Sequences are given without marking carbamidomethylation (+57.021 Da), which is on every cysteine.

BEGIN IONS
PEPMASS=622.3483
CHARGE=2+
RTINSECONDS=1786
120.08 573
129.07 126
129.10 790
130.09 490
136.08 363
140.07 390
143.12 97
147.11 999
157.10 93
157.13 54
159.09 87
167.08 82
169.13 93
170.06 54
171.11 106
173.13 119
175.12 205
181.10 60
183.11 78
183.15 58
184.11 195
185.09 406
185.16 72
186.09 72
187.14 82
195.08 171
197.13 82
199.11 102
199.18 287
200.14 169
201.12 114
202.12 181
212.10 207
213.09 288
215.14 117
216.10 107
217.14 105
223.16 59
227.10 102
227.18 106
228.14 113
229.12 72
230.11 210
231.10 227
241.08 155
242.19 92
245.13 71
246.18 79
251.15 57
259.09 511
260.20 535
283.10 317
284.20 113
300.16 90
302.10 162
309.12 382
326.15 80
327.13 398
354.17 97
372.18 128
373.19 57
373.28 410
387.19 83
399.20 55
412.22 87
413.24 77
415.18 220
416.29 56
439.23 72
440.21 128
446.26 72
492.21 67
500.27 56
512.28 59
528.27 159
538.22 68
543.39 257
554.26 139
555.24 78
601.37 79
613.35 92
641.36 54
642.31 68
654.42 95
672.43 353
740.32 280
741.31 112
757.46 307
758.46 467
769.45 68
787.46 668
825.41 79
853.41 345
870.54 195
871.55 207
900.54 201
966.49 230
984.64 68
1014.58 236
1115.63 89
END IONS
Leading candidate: QTNLDEGILLK
Assignment confidence: confident
Mods: none
Formula: C54H94N14O19
Cleavages seen: 9 of 10
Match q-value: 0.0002
Protein match: Hexokinase-2 (HK2, A0A8V0ZAR2)
Species: Gallus gallus
Stretches of unproven order: G7-I8
Explained peaks: 129.10 (y1-H2O) | 130.09 (y1-NH3) | 147.11 (y1) | 202.12 (a2) | 212.10 (b2-H2O) | 213.09 (b2-NH3) | 230.11 (b2) | 242.19 (y2-H2O) | 260.20 (y2) | 284.20 (int. GIL) | 302.10 (int. DEG) | 326.15 (b3-H2O) | 327.13 (b3-NH3) | 373.28 (y3) | 413.24 (int. EGIL) | 415.18 (int. LDEG) | 439.23 (b4-H2O) | 440.21 (b4-NH3) | 543.39 (y5) | 554.26 (b5-H2O) | 555.24 (b5-NH3) | 654.42 (y6-H2O) | 672.43 (y6) | 740.32 (b7-H2O) | 741.31 (b7-NH3) | 769.45 (y7-H2O) | 787.46 (y7) | 853.41 (b8-H2O) | 900.54 (y8) | 966.49 (b9-H2O) | 1014.58 (y9) | 1115.63 (y10)

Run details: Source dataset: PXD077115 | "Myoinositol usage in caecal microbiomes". Organism of origin: Gallus gallus. The peptides come from proteins digested with trypsin. Instrument and fragmentation method: Q Exactive HF, HCD.